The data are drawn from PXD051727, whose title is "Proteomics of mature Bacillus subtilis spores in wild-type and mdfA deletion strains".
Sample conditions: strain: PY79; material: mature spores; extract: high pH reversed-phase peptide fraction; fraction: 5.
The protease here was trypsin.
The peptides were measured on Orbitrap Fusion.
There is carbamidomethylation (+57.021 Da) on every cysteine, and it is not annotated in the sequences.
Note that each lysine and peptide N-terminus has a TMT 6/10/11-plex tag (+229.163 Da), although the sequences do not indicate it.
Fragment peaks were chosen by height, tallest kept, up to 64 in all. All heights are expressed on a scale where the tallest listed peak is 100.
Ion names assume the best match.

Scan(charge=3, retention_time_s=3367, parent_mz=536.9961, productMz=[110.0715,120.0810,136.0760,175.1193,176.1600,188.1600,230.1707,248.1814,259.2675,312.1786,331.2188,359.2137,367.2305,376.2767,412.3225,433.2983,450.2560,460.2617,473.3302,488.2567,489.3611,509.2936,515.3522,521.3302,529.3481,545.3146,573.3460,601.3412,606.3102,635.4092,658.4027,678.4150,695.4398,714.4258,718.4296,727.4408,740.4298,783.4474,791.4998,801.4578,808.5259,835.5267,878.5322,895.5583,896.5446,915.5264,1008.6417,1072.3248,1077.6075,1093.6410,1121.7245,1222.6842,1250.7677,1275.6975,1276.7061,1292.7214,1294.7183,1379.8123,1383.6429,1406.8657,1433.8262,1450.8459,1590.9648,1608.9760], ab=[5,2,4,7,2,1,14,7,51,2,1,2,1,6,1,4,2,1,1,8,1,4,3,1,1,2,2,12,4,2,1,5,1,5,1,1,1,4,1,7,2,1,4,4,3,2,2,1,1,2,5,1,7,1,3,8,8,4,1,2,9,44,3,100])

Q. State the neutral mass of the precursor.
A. Subtract 1.00728 from the m/z and multiply the result by 3: 1607.966 Da.

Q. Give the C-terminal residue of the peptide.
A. R, that is, arginine.

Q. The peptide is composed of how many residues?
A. Peptide length = 9 residues.

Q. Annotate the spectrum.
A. 1608.9760: p+, 230.1707: whole tag, 601.3412: b3+, 488.2567: b2+, 801.4578: b5+, 1250.7677: y8+, 175.1193: y1+, 714.4258: b4+, 678.4150: y3-NH3+, 1121.7245: y7+, 895.5583: y5+, 136.0760: imm Y, 783.4474: b5-H2O+, 878.5322: y5-NH3+, 515.3522: y2-NH3+, 1008.6417: y6+, 359.2137: b1+, 573.3460: a3+, 808.5259: y4+, 1077.6075: b7+, 331.2188: a1+, 695.4398: y3+, 791.4998: y4-NH3+, 460.2617: a2+

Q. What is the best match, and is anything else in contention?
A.
#1 EELISIYKR - 99%

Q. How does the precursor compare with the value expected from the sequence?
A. The error is +0.8 ppm relative to the theoretical m/z of 536.9957.

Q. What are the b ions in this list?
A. b1, b2, b3, b4, b5 and b7.

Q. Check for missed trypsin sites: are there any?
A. The count is 1, after K8.

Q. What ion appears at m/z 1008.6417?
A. At m/z 1008.6417 the ion is y6+, which denotes the last 6 residues (ISIYKR), charge 1+.